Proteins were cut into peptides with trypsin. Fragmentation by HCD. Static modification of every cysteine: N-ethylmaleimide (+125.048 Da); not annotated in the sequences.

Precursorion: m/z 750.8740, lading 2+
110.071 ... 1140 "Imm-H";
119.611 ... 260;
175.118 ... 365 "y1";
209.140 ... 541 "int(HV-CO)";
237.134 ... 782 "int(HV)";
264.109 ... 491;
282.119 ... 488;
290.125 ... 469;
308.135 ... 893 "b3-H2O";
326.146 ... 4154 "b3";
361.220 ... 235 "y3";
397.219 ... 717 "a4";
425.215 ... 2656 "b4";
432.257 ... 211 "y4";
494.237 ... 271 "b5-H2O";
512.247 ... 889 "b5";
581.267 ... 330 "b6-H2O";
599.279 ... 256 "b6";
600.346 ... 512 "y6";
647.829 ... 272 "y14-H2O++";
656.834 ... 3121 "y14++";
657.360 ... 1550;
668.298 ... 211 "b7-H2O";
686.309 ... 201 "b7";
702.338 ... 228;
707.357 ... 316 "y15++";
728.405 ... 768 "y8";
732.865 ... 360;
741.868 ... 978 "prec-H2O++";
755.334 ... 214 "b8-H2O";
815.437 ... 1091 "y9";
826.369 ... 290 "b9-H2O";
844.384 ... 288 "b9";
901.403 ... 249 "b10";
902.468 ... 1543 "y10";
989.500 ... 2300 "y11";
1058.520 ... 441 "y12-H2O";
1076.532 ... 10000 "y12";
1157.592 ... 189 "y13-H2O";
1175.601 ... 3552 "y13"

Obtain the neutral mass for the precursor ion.
It is 1499.733 Da, since (m/z − 1.00728) × 2 gives that value.

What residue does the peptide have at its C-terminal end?
It is arginine (R).

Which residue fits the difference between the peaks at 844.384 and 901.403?
Observed difference: 57.019. Matching residue: glycine (G). Residue mass: 57.021.

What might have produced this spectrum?
STHVSSSSAGPAASVR
ID confidence: 99%

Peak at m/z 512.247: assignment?
mz=512.247; ion=b5; description=the first 5 residues (STHVS), charge 1+